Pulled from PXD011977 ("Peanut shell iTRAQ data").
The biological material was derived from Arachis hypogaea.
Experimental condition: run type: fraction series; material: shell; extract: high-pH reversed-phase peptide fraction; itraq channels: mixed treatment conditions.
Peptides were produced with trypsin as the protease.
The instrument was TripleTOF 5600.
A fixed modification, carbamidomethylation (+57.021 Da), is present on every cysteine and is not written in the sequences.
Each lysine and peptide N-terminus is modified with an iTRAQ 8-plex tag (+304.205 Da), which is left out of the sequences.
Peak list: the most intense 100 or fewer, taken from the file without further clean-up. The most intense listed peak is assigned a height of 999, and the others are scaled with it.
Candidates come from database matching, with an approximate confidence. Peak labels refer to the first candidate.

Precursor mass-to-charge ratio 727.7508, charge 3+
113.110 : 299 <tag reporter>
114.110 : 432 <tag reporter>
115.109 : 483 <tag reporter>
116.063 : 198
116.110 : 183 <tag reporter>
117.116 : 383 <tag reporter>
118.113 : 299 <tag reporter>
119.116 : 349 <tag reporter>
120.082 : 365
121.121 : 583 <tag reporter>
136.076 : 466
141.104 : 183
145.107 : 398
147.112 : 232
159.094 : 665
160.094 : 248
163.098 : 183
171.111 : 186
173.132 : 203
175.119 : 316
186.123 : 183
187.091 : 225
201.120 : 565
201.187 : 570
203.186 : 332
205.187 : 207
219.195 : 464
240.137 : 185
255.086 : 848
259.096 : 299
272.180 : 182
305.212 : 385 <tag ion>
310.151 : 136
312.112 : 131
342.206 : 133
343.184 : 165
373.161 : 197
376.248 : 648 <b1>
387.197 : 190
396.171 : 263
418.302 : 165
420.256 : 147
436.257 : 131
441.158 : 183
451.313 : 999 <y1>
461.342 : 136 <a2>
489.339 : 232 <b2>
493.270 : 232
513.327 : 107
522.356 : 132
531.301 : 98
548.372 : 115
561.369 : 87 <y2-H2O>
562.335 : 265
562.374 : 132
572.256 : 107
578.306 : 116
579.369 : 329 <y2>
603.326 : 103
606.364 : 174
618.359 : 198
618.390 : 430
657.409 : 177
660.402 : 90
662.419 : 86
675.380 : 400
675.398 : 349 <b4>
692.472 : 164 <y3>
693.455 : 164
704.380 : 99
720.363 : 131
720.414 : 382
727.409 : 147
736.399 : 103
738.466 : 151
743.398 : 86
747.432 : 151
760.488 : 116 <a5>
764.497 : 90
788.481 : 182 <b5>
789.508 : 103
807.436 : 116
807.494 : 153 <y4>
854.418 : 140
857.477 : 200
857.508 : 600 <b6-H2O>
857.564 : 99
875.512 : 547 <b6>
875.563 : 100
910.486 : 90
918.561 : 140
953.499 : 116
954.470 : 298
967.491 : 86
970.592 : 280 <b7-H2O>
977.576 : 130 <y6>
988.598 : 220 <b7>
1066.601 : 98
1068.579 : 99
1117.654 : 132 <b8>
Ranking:
1. ALEGLSIESGLDLQK [firm]
Elemental formula: C82[13C]14H165N23[15N]2O31; Calculated mass: 2180.2514 Da; Error: -9.5 ppm; Intensity explained: 36%; Species: Arachis hypogaea; Measured neutral mass: 2180.231 Da